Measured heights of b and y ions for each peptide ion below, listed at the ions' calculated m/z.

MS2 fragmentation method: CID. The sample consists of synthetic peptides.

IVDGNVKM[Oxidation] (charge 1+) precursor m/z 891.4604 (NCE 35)
294.15 28 y2
328.19 2 b3
393.22 9 y3
499.25 29 b5
507.26 5 y4
564.28 58 y5
598.32 100 b6
679.31 36 y6
726.41 73 b7
778.38 4 y7

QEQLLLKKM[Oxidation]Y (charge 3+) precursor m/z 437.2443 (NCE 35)
182.08 17 y1
293.16 9 y4 2+
329.12 4 y2
349.70 48 y5 2+
406.24 96 y6 2+
457.21 9 y3
462.78 100 y7 2+
491.31 9 b8 2+
499.25 9 b4
526.81 65 y8 2+
564.83 87 b9 2+
585.31 17 y4
591.33 9 y9 2+
698.39 22 y5

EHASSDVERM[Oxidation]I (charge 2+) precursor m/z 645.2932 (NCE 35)
267.11 14 b2
279.14 3 y2
338.15 8 b3
389.69 4 y6 2+
425.18 1 b4
428.18 2 b8 2+
435.24 12 y3
506.23 3 b9 2+
512.21 9 b5
564.28 16 y4
579.75 28 b10 2+
580.77 13 y10 2+
627.24 100 b6
663.35 9 y5
726.31 2 b7
778.38 8 y6
855.35 4 b8
865.41 12 y7
952.44 21 y8
1011.45 6 b9
1023.48 39 y9

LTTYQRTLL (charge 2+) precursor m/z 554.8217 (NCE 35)
215.14 17 b2
245.19 9 y2
251.67 1 y4 2+
346.23 3 y3
382.21 6 b6 2+
397.23 2 y6 2+
432.73 19 b7 2+
447.76 22 y7 2+
479.25 7 b4
489.27 100 b8 2+
498.28 9 y8 2+
502.33 18 y4
607.31 6 b5
630.39 26 y5
763.41 18 b6
793.46 21 y6
864.46 24 b7
894.50 54 y7
977.54 11 b8
995.55 3 y8

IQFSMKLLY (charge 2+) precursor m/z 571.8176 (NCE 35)
182.08 13 y1
242.15 34 b2
295.17 6 y2
389.22 10 b3
408.25 1 y3
424.74 5 b7 2+
476.25 3 b4
481.28 16 b8 2+
515.28 7 y8 2+
536.34 5 y4
607.29 6 b5
667.38 5 y5
735.39 3 b6
754.42 21 y6
848.47 16 b7
901.49 100 y7
961.55 54 b8
1029.54 1 y8

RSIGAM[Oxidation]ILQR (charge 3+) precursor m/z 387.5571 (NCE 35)
175.12 51 y1
208.63 9 y3 2+
243.15 2 b5 2+
265.18 9 y4 2+
303.18 43 y2
316.66 100 b6 2+
338.69 22 y5 2+
357.22 3 b3
373.20 61 b7 2+
374.21 14 y6 2+
402.72 4 y7 2+
414.25 8 b4
416.26 73 y3
429.75 35 b8 2+
459.27 3 y8 2+
485.28 27 b5
493.78 8 b9 2+
502.78 4 y9 2+
529.35 74 y4
632.32 26 b6
676.38 1 y5
745.40 8 b7